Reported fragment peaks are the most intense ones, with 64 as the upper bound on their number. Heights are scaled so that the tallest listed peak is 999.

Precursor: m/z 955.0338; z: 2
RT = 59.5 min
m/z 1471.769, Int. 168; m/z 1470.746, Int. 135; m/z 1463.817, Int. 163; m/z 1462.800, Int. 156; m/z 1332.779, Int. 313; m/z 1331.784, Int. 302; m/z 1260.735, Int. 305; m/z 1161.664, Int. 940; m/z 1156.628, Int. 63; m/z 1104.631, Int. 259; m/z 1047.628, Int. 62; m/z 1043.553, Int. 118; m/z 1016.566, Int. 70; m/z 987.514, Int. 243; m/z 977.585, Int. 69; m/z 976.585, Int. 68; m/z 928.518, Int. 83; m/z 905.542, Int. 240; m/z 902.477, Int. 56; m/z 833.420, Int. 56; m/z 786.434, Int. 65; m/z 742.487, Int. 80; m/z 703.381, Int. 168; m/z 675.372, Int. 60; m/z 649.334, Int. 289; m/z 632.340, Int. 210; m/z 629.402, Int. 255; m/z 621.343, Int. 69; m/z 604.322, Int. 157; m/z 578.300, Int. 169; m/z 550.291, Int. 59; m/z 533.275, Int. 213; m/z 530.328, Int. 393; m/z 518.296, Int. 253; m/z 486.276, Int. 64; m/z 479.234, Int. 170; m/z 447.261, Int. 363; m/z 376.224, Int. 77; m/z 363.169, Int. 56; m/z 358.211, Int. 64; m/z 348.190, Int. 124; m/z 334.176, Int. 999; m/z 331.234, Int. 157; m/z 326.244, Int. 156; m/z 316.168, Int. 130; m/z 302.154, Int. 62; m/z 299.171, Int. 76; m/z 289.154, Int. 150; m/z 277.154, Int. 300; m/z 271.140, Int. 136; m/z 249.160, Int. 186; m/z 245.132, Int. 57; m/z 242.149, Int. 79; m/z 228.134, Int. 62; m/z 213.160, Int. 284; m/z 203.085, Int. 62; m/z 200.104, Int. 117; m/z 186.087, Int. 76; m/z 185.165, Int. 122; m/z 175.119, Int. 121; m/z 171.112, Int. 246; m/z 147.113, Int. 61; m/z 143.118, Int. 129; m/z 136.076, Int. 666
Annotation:
147.113 → y1
331.234 → y3
530.328 → y5
629.402 → y6
742.487 → y7
905.542 → y8
976.585 → y9
1047.628 → y10
1104.631 → y11
1161.664 → y12
1260.735 → y13
1331.784 → y14
1462.800 → y15
171.112 → b2
334.176 → b3
447.261 → b4
578.300 → b5
649.334 → b6
316.168 → b3-H2O
143.118 → a2
621.343 → a6
185.165 → int LV-CO
186.087 → int GGA
200.104 → int AQ
203.085 → int MA
213.160 → int LV
228.134 → int AVG
245.132 → int LM
249.160 → int YL-CO
271.140 → int AQA
277.154 → int YL
299.171 → int VAQ
302.154 → int MAV
348.190 → int AYL
363.169 → int GAAY
376.224 → int VYL
479.234 → int YLMA
136.076 → imm Y
977.585 → y9 13C
1332.779 → y14 13C
ID: AVYLMAVGGAAYLVAQAIK
Probability: 0.99
Also possible: none close
PTMs: none
Molecular formula: C89H145N21O23S
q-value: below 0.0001
Order not fixed by the main ion series: A1-V2, A15-Q16, A17-I18

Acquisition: For digestion, trypsin was used. MS/MS acquired on Q Exactive.